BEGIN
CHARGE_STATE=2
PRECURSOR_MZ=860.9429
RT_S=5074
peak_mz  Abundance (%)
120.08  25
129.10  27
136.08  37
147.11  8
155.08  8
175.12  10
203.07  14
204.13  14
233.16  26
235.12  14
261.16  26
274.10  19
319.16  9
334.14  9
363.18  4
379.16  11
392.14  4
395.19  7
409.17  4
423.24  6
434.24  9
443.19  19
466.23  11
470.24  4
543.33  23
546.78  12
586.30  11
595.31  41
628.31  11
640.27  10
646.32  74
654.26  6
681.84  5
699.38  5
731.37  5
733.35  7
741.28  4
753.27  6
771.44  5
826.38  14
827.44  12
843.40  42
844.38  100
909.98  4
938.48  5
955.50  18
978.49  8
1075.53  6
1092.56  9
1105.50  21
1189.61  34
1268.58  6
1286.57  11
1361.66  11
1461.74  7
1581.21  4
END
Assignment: IFVGDPHQQIYTFR (99%)
Modifications: none
Elemental formula: C81H117N21O21
Error: -1.2 ppm
Matched intensity: 35%
Bond coverage: 10 of 13
Protein: F-box DNA helicase 1 (FBH1, Q8NFZ0)
Location: 668-681
Protein's organism: Homo sapiens
Precursor neutral mass: 1719.871 Da
Assignments: 120.08 = Imm-F, 136.08 = Imm-Y, 175.12 = y1, 233.16 = a2, 261.16 = b2, 363.18 = int PHQ, 423.24 = y3, 546.78 = y8++, 586.30 = y4, 595.31 = y9++, 699.38 = y5, 827.44 = y6, 938.48 = y7-NH3, 955.50 = y7, 1075.53 = y8-NH3, 1092.56 = y8, 1189.61 = y9, 1361.66 = y11

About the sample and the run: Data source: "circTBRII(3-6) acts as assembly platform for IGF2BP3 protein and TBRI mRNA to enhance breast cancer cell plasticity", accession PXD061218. Organism: Homo sapiens. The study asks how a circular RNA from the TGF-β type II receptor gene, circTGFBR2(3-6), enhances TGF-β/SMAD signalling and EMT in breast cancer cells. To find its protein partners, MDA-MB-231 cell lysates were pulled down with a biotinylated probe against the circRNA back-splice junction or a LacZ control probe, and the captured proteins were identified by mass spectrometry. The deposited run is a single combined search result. Recorded for this sample: strain: MDA-MB-231; material: cell lysate; extract: RNA pull-down with biotinylated antisense probe, on-bead tryptic digest. Protein cleavage by trypsin. Spectra were recorded on Orbitrap Exploris 480 using HCD fragmentation.